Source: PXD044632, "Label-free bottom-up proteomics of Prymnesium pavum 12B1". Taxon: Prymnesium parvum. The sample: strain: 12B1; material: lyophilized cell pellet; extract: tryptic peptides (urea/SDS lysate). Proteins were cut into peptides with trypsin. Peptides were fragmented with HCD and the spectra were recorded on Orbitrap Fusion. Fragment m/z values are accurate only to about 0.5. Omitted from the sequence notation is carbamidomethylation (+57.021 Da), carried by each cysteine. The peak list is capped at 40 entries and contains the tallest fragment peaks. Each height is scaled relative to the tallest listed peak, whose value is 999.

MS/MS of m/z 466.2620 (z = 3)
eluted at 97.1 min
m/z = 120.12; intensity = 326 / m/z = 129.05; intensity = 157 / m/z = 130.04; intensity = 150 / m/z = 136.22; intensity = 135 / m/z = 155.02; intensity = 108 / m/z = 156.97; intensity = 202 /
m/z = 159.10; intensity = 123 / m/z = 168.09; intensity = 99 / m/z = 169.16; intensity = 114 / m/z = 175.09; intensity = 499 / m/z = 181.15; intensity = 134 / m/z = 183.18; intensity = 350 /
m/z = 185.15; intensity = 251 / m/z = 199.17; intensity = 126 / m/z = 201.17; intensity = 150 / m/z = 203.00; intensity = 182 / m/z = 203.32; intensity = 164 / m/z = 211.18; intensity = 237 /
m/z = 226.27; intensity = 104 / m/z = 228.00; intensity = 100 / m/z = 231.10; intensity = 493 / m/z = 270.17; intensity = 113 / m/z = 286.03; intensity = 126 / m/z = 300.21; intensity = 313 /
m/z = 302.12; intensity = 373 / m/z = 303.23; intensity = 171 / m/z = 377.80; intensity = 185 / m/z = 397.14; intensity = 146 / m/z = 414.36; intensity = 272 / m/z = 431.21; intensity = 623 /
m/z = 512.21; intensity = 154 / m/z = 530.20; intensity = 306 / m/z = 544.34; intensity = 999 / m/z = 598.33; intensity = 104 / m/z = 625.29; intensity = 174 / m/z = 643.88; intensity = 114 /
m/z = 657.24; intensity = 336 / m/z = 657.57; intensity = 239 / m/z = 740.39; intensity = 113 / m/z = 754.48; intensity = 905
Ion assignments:
175.09,y1
431.21,y3
544.34,y4
657.24,y5
754.48,y6
377.80,y6^2+
231.10,b2
302.12,b3
530.20,b5
740.39,b7
397.14,b4-H2O
512.21,b5-H2O
625.29,b6-H2O
203.00,a2
Possible sequences:
* TEALDIPLLQQR (0.99)
Bond coverage: 8 of 11
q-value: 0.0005
Neutral mass: 1395.764 Da
Order not fixed by the main ion series: T1-E2, L4-D5